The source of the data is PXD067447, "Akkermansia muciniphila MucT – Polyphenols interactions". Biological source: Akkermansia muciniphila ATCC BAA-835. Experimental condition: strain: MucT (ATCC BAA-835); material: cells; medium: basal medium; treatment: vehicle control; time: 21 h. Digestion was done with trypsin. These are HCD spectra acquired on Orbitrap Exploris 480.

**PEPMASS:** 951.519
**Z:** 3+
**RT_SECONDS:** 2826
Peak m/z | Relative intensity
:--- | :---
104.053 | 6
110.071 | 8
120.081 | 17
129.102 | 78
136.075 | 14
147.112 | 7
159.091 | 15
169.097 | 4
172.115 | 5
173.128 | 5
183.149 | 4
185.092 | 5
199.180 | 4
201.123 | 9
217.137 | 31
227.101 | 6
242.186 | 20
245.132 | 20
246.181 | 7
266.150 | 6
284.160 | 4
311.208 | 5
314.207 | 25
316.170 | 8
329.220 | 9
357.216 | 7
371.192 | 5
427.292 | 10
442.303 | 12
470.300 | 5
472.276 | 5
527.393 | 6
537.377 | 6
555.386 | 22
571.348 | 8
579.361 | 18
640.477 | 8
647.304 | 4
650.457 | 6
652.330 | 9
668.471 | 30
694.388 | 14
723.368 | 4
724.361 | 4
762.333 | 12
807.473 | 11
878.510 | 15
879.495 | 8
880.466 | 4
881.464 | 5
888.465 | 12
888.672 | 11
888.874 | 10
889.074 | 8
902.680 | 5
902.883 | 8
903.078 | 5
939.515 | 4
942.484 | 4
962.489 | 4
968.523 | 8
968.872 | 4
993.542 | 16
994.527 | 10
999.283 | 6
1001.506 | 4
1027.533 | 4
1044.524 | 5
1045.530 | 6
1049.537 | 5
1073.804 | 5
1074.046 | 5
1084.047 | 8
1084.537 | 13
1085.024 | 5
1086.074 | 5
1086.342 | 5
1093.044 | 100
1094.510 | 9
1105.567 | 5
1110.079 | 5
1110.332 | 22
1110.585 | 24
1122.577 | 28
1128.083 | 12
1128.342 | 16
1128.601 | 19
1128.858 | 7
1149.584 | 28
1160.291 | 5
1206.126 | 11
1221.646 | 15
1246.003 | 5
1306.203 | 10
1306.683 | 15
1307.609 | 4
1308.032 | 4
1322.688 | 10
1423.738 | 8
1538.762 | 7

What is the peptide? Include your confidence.
LKSIIIPSVSFEDTTVEDAIDYLRK (0.99)

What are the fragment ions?
F immonium = 120.081 | y_1-H2O = 129.102 | Y immonium = 136.075 | y_1 = 147.112 | int(SI-CO) = 173.128 | int(PS) = 185.092 | int(SI) = 201.123 | b_2 = 242.186 | int(PSV-H2O) = 266.150 | int(PSV) = 284.160 | b_3-H2O = 311.208 | int(SII) = 314.207 | b_3 = 329.220 | int(PSVS) = 371.192 | int(SIII) = 427.292 | b_4 = 442.303 | a_5 = 527.393 | b_5-H2O = 537.377 | b_5 = 555.386 | y_4 = 579.361 | a_6 = 640.477 | int(PSVSFE) = 647.304 | b_6-H2O = 650.457 | b_6 = 668.471 | y_5 = 694.388 | y_6 = 807.473 | y_7 = 878.510 | y_8 = 993.542 | y_18^2 = 1044.524 | y_19-H2O^2 = 1084.047 | y_19-NH3^2 = 1084.537 | y_19^2 = 1093.044 | y_9-NH3 = 1105.567 | y_9 = 1122.577 | b_21-H2O^2 = 1128.601 | y_20^2 = 1149.584 | y_21^2 = 1206.126 | y_10 = 1221.646 | y_23^2 = 1306.203 | y_11 = 1322.688 | y_12 = 1423.738 | y_13 = 1538.762

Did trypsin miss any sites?
The missed-cleavage count is 2, with no cut after K2 and R24.